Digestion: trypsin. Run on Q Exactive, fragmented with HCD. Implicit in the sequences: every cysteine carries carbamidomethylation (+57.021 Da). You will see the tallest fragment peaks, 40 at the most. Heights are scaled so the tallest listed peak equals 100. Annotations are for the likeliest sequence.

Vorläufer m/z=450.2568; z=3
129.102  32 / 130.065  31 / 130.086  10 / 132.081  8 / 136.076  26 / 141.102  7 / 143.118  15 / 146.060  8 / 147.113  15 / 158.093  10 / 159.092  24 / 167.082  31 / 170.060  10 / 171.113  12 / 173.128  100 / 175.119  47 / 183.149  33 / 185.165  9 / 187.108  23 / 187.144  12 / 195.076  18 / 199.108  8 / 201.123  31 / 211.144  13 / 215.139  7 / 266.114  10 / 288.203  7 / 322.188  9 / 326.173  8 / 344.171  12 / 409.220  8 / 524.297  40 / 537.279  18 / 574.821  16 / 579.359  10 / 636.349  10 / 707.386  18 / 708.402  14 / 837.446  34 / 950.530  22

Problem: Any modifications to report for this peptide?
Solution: None to report.

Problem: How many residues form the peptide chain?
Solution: 11 residues.

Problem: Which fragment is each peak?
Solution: 175.119 y1; 579.359 y4; 708.402 y5; 837.446 y6; 950.530 y7; 524.297 y8++; 574.821 y9++; 201.123 b2; 158.093 y1-NH3; 173.128 a2; 171.113 TP-CO internal; 183.149 PL-CO internal; 187.144 IT-CO internal; 199.108 TP internal; 211.144 PL internal; 215.139 IT internal; 136.076 Y immonium

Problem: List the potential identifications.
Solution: {"SITPLEELYKR": 0.99}